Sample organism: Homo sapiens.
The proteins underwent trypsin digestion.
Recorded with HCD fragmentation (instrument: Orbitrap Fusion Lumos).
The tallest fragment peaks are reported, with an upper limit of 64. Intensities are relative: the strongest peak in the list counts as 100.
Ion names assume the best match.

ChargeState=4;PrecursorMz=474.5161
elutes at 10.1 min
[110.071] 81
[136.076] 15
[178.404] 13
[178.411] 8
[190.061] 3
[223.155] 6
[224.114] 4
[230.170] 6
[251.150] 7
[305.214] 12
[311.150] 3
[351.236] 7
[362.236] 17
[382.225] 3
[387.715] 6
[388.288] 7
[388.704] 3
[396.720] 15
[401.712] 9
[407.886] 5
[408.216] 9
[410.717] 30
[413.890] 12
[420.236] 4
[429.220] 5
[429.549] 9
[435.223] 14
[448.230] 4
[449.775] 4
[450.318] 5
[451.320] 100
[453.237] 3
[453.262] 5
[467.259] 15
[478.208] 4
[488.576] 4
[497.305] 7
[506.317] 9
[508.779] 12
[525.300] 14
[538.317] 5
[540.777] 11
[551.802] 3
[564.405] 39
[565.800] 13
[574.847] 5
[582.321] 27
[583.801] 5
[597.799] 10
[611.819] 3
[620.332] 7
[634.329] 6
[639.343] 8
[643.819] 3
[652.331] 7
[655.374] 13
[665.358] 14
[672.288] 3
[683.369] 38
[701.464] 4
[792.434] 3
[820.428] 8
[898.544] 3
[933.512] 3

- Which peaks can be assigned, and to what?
  451.320 -> y1 +K(tmtpro); 564.405 -> y2 +L; 701.464 -> y3 +H; 351.236 -> y3++; 538.317 -> y6++ +LM(ox)N; 362.236 -> b1 +(tmtpro)-G; 525.300 -> b2 +Y; 582.321 -> b3 +G; 683.369 -> b4 +T; 820.428 -> b5 +H; 410.717 -> b5++; 933.512 -> b6 +L; 467.259 -> b6++; 540.777 -> b7++ +M(ox); 597.799 -> b8++ +N; 898.544 -> y5-CH4SO; 506.317 -> y6-CH4SO++; 665.358 -> b4-H2O; 401.712 -> b5-H2O++; 497.305 -> a2; 655.374 -> a4; 792.434 -> a5; 223.155 -> internal-HL-CO; 251.150 -> internal-HL; 110.071 -> immonium H; 136.076 -> immonium Y; 305.214 -> intact tag

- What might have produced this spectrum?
  (tmtpro)-GYGTHLM(ox)NHLK(tmtpro) - 0.99

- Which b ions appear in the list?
  b1, b2, b3, b4, b5, b6, b7 and b8.

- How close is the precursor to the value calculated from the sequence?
  Theoretical m/z = 474.5168, thus error = -1.4 ppm.

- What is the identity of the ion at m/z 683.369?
  The annotation at m/z 683.369 is b4, which stands for the first 4 residues (GYGT), charge 1+.

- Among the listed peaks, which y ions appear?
  y1, y2, y3 and y6.